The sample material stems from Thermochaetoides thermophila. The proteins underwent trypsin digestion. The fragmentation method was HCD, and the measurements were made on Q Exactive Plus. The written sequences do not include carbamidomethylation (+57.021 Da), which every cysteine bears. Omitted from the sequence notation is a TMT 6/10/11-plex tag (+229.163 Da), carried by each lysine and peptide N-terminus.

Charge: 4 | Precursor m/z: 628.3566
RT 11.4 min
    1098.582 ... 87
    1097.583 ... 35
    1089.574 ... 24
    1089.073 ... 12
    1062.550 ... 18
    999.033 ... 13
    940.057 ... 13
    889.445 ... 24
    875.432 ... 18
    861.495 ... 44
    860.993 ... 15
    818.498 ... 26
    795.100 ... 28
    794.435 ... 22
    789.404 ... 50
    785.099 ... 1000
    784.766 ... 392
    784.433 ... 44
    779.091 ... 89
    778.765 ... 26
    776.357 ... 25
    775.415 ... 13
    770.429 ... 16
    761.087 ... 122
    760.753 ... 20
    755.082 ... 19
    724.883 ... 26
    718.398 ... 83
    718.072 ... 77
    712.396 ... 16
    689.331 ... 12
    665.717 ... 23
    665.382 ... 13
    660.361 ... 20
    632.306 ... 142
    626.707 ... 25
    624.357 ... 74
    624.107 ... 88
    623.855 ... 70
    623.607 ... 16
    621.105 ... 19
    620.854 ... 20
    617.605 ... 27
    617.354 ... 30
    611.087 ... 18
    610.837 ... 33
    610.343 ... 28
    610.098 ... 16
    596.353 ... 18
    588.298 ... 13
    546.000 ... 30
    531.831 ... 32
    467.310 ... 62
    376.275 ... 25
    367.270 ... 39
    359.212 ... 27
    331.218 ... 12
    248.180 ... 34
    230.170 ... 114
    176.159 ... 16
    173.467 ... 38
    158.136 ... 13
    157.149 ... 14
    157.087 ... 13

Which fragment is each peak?
376.275 -> y1, 367.270 -> y2++, 467.310 -> y4++, 531.831 -> y5++, 596.353 -> y6++, 818.498 -> y8++, 546.000 -> y8+++, 940.057 -> y11++, 665.382 -> y12+++, 718.072 -> y14+++, 359.212 -> b1, 632.306 -> b4, 689.331 -> b5, 776.357 -> b6, 875.432 -> b7, 660.361 -> b9++, 724.883 -> b10++, 789.404 -> b11++, 889.445 -> b13++, 331.218 -> a1, 623.855 -> prec-H2O++++, 624.107 -> prec-NH3++++, 230.170 -> cleaved tag, 624.357 -> prec-NH3++++ iso1, 665.717 -> y12+++ iso1

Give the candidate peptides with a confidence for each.
EGTDGSVSKEEAEKK
Reliability: high